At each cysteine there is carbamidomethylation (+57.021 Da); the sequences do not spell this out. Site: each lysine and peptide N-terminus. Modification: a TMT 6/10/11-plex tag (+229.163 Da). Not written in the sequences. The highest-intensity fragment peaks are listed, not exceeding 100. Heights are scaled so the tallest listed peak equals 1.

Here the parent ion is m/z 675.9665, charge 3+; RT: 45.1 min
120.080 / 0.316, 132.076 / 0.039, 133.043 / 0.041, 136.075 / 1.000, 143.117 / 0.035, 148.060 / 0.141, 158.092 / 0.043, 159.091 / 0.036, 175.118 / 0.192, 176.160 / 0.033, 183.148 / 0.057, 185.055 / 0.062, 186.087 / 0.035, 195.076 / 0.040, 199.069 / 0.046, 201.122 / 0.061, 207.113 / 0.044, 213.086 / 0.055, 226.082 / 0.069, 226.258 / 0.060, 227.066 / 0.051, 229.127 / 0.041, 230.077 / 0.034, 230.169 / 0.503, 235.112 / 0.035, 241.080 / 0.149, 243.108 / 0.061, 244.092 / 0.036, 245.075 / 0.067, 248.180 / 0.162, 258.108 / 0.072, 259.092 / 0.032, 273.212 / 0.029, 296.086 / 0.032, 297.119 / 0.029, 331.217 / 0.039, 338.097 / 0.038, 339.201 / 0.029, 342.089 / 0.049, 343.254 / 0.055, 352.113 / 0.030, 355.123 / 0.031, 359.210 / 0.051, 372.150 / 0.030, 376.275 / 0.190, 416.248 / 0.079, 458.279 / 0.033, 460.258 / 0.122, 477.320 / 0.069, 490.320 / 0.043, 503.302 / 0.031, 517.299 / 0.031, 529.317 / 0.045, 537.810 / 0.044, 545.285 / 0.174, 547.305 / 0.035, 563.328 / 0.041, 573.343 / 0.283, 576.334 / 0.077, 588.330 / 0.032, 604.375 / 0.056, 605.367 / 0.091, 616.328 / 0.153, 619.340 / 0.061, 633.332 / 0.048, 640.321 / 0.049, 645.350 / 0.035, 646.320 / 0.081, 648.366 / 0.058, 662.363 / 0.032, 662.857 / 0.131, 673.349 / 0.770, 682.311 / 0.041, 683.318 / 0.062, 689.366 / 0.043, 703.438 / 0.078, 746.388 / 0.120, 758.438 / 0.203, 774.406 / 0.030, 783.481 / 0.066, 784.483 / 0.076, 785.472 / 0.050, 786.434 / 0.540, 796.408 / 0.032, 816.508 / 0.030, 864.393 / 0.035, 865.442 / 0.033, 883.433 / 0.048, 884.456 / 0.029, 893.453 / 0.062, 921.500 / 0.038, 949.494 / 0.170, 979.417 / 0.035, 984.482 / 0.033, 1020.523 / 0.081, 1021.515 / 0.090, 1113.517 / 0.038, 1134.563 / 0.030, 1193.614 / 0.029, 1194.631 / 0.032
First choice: WEAGIYANQEEEDNE
Est. probability: 99%
Elemental formula: C84[13C]4H125N20[15N]O34
Monoisotopic mass: 2024.8802 Da
Explained intensity: 46%
Bonds covered: 9 of 14
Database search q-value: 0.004
Protein: PALM2-AKAP2 fusion protein (PALM2AKAP2, Q9Y2D5)
Stretches of unproven order: Q9-N14
Annotation: 136.075 (immonium Y), 148.060 (y1), 159.091 (immonium W), 230.169 (tag ion), 244.092 (y2-H2O), 245.075 (y2-NH3), 258.108 (int. EAG), 372.150 (int. NQE), 416.248 (b1), 517.299 (a2), 545.285 (b2), 588.330 (a3), 616.328 (b3), 645.350 (a4), 673.349 (b4), 758.438 (a5), 786.434 (b5), 921.500 (a6), 949.494 (b6), 1020.523 (b7), 1134.563 (b8)

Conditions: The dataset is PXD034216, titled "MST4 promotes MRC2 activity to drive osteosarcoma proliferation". The sample derives from Homo sapiens. Experimental condition: strain: SaOS-2; material: osteosarcoma cells; tmt mix: MST4 overexpression and empty vector control, three replicates each. The protein sample was treated with trypsin for digestion. Peptides were fragmented with HCD and the spectra were recorded on Orbitrap Fusion.